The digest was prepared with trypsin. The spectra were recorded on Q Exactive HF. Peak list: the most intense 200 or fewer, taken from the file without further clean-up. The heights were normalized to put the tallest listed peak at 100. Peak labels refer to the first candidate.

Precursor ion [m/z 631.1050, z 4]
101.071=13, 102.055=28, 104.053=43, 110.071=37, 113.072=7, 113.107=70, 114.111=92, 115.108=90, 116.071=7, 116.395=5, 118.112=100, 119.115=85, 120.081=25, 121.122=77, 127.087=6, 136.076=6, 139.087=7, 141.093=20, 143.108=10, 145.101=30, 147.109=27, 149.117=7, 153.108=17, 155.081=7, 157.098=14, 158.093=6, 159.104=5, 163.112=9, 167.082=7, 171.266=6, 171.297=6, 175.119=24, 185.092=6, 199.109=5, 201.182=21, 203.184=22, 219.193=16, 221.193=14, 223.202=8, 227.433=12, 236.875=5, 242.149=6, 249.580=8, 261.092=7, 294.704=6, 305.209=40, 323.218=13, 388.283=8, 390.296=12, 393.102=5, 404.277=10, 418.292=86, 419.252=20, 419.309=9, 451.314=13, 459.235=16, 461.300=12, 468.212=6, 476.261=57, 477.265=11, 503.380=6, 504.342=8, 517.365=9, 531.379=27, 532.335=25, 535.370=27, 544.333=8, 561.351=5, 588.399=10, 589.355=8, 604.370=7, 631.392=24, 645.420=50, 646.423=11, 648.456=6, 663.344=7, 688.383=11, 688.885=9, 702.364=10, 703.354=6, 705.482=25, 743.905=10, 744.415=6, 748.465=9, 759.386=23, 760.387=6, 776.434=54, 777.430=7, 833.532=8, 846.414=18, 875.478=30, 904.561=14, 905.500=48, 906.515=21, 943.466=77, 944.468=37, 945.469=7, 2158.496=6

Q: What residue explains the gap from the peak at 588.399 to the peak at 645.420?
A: The difference is 57.021, which corresponds to glycine (G), residue mass 57.021.

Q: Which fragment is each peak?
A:
101.071: Imm-Q
102.055: Imm-E
104.053: Imm-M
113.107: tag reporter
114.111: tag reporter
115.108: tag reporter
118.112: tag reporter
119.115: tag reporter
121.122: tag reporter
158.093: y1-NH3
175.119: y1
390.296: a1
418.292: b1
459.235: y4-NH3
468.212: internal PSGPE
476.261: y4
477.265: y4 isotope
503.380: a2
531.379: b2
588.399: b3
645.420: b4
646.423: b4 isotope
688.383: y10++
688.885: y10++ isotope
702.364: y6
743.905: y11-NH3++
759.386: y7
760.387: y7 isotope
846.414: y8
905.500: b6
943.466: y9
944.468: y9 isotope
945.469: y9 2nd isotope

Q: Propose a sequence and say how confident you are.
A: (itraq8)-LIGGMEIQK(itraq8)PSGPEPGFR
Confidence: very high, 99%

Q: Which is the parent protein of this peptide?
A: Organic solute carrier partner 1 (A0A8C2S8T7), residues 302 to 319 (shared; other genes: 2).